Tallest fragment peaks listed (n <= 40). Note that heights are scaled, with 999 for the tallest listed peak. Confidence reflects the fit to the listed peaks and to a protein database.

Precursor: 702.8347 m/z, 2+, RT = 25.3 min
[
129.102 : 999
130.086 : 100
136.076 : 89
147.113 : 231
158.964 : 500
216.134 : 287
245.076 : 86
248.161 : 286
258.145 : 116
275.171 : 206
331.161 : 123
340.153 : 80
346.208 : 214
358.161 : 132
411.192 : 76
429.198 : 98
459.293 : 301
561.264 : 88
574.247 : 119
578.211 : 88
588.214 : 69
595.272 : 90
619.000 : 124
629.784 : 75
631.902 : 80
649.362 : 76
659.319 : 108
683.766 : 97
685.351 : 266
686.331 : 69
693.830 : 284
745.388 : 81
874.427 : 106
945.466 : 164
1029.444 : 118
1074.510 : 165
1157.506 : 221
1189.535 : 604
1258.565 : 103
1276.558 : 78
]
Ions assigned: no ion series assigned
Best candidate: no peptide assigned

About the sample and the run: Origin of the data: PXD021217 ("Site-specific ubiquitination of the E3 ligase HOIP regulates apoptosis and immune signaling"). Origin (species): Homo sapiens. The sample: strain: HEK293T; material: cells; extract: GST-linear TUBE pulldown, in-gel tryptic digest. The proteins had been digested by trypsin. Run on Q Exactive, fragmented with HCD.